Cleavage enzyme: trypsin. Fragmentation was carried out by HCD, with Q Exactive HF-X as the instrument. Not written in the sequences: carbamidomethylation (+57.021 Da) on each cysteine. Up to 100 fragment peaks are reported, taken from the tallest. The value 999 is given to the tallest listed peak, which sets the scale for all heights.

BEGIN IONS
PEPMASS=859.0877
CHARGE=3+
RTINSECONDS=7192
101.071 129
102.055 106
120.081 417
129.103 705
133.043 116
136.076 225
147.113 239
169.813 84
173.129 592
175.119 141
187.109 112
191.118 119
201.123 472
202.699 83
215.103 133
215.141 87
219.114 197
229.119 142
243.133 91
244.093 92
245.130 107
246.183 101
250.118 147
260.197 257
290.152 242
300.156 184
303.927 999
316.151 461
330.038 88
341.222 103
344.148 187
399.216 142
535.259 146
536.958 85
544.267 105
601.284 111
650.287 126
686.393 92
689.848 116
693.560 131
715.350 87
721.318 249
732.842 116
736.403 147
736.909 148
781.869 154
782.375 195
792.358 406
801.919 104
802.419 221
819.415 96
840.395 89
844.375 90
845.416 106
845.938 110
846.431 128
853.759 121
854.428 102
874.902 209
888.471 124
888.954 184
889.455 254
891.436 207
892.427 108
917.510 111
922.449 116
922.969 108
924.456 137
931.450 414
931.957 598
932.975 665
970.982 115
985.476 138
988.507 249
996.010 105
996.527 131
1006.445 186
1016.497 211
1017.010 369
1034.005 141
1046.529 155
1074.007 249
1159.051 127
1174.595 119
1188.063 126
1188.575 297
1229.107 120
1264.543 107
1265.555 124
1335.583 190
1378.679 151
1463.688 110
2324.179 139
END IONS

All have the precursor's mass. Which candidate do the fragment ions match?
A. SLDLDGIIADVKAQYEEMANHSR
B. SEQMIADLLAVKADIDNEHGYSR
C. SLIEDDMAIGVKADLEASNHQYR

Answer: A
Count the b and y ions that match: 17 for A, 1 for B and 3 for C.

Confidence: near certain
What each peak is:
175.119	y1
399.216	y3
844.375	y7
1264.543	y10
1335.583	y11
1463.688	y12
781.869	y13²⁺
874.902	y15²⁺
931.450	y16²⁺
1016.497	y18²⁺
1074.007	y19²⁺
1188.063	y21²⁺
201.123	b2
316.151	b3
544.267	b5
601.284	b6
801.919	b15²⁺
922.449	b17-NH3²⁺
173.129	a2
300.156	internal IAD
344.148	internal DLD
101.071	Imm-Q
102.055	Imm-E
136.076	Imm-Y
782.375	y13²⁺+i
931.957	y16²⁺+i
1188.575	y21²⁺+i
1265.555	y10+i